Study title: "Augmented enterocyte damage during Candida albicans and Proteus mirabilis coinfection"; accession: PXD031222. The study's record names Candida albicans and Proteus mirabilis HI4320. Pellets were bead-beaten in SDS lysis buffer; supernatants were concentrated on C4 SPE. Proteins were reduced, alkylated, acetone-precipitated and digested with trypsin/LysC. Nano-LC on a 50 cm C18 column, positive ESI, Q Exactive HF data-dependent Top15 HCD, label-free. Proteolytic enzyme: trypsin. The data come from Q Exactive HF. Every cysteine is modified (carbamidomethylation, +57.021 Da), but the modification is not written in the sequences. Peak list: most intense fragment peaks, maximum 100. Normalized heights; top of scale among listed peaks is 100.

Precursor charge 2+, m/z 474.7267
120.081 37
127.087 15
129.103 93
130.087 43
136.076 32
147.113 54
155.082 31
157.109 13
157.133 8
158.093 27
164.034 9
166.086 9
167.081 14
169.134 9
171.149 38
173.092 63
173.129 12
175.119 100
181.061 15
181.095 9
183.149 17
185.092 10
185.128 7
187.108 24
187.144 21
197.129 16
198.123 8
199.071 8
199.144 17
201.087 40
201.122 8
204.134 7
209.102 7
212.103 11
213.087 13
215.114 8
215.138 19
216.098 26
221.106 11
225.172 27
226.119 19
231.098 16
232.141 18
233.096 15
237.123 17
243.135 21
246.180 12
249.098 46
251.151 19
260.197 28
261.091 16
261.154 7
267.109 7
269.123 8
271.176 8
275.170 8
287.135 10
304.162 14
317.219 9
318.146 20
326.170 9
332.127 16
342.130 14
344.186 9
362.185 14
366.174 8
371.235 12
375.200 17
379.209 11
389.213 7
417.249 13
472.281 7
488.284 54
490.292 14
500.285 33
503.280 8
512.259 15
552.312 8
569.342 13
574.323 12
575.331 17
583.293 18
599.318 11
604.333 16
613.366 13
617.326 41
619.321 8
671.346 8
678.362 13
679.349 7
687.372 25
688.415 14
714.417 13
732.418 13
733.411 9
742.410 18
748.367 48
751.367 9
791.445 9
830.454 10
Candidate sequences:
1) AEMEALER, very strong, 99%
Modified residues: none
Mass error: +0.6 ppm
Precursor neutral mass: 947.439 Da
Ions assigned: 175.119 (y_1+); 173.092 (a_2+); 488.284 (y_4+); 748.367 (y_6+); 617.326 (y_5+); 201.087 (b_2+); 158.093 (y_1-NH3+); 332.127 (b_3+); 304.162 (y_2+); 417.249 (y_3+); 157.109 (y_1-H2O+); 599.318 (y_5-H2O+); 287.135 (y_2-NH3+); 366.174 (y_6-NH3++)